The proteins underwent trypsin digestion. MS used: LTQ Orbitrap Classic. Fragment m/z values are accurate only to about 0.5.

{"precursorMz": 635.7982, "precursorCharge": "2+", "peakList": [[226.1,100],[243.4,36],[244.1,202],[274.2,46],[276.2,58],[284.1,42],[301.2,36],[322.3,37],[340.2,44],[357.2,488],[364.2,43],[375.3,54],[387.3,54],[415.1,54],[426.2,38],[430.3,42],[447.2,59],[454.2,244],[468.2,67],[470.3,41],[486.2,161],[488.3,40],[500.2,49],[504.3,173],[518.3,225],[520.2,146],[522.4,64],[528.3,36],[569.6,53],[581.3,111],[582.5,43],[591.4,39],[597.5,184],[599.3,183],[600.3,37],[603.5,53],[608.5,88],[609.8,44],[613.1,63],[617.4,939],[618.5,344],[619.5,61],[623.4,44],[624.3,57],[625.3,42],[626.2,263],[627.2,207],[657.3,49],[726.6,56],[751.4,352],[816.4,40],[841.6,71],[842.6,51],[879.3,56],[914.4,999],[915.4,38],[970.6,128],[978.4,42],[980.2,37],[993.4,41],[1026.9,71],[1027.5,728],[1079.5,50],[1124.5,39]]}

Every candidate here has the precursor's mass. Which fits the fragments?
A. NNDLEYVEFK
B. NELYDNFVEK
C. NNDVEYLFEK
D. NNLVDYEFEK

Select B (NELYDNFVEK).

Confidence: very strong
Fragment assignments:
226.1	b2-H2O
244.1	b2
276.2	y2
340.2	b3-NH3
357.2	b3
375.3	y3
504.3	y4-H2O
520.2	b4
522.4	y4
751.4	y6
879.3	b7-NH3
914.4	y7
915.4	y7 M+1
978.4	b8-NH3
1027.5	y8
1124.5	b9